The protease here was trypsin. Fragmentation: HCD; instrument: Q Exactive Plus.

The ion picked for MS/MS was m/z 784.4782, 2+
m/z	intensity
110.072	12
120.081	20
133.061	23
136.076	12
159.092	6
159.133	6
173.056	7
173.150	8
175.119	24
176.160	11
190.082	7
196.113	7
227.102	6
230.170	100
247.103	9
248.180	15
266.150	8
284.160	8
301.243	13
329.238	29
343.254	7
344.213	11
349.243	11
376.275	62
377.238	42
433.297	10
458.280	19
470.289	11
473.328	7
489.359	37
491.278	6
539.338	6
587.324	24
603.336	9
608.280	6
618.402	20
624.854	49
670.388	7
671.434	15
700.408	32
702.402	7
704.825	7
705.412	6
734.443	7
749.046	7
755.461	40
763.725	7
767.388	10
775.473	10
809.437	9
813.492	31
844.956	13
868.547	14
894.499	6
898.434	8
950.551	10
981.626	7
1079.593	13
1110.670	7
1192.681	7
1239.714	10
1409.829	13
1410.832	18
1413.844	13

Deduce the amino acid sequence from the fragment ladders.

The neutral mass of the precursor (m/z 784.4782, 2+) is 1566.942 Da.

Take water plus a proton (19.018) as the start and read the y series from the C-terminus:
y1 376.275: +357.257 = K(+229.16)
y2 489.359: +113.084 = L/I
y3 618.402: +129.043 = E
y4 755.461: +137.059 = H
y5 868.547: +113.086 = L/I
y6 981.626: +113.079 = L/I
y7 1110.670: +129.044 = E
y8 1239.714: +129.044 = E
From the last y ion to the whole peptide (MH+): 328.24 = V with the terminal +229.16

Start at 1.007 (a proton) and follow the b series from the N-terminus:
b1 329.238: +328.231 = V with the terminal +229.16
b2 458.280: +129.042 = E
b3 587.324: +129.044 = E
b4 700.408: +113.084 = L/I
b5 813.492: +113.084 = L/I
b6 950.551: +137.059 = H
b7 1079.593: +129.042 = E
b8 1192.681: +113.088 = L/I
Beyond the last b ion, up to the whole peptide (MH+, less water): 357.26 = K(+229.16)

The peptide that matches is (+229.16)-VEELIHELK(+229.16), with a calculated mass of 1566.939 Da. Caveat: nothing in these steps tells L from I.

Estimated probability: 0.99
Interpreted peaks:
110.072,H immonium
230.170,tag ion
301.243,a1+
329.238,b1+
376.275,y1+
458.280,b2+
489.359,y2+
587.324,b3+
618.402,y3+
700.408,b4+
755.461,y4+
775.473,prec-H2O++
813.492,b5+
868.547,y5+
950.551,b6+
981.626,y6+
1079.593,b7+
1110.670,y7+
1192.681,b8+
1239.714,y8+